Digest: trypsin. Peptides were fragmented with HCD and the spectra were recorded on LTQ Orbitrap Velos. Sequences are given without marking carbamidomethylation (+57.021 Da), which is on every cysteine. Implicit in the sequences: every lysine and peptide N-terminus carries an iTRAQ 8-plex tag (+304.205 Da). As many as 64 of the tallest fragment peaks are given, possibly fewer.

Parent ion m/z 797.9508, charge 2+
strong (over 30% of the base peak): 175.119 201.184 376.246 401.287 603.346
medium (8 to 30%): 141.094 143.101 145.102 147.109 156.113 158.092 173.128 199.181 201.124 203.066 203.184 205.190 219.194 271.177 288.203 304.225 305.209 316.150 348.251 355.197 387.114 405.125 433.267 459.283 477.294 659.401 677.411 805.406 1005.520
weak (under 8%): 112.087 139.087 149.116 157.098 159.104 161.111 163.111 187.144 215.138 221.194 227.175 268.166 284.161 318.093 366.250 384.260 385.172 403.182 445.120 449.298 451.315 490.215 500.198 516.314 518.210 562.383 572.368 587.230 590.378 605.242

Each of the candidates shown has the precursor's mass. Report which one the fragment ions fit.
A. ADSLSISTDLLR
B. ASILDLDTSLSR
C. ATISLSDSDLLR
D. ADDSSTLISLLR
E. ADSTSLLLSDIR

C
How many b and y ions match? 5 for A, 2 for B, 11 for C, 4 for D and 4 for E.

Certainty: 99%
Interpreted peaks:
y1+	175.119
y2+	288.203
y3+	401.287
y4+	516.314
y5+	603.346
y7+	805.406
y9+	1005.520
b1+	376.246
b2+	477.294
b3+	590.378
b4+	677.411
y1-NH3+	158.092
y2-NH3+	271.177
y3-NH3+	384.260
b2-H2O+	459.283
b3-H2O+	572.368
b4-H2O+	659.401
a1+	348.251
a2+	449.298
a3+	562.383
int(IS-CO)	173.128
int(TI-CO)	187.144
int(LL-CO)	199.181
int(IS)	201.124
int(SD)	203.066
int(TI)	215.138
int(LL)	227.175
int(LSD)	316.150
int(DSD)	318.093
int(SLSD)	403.182
int(SDSD)	405.125
immonium R-NH3	112.087
whole tag	305.209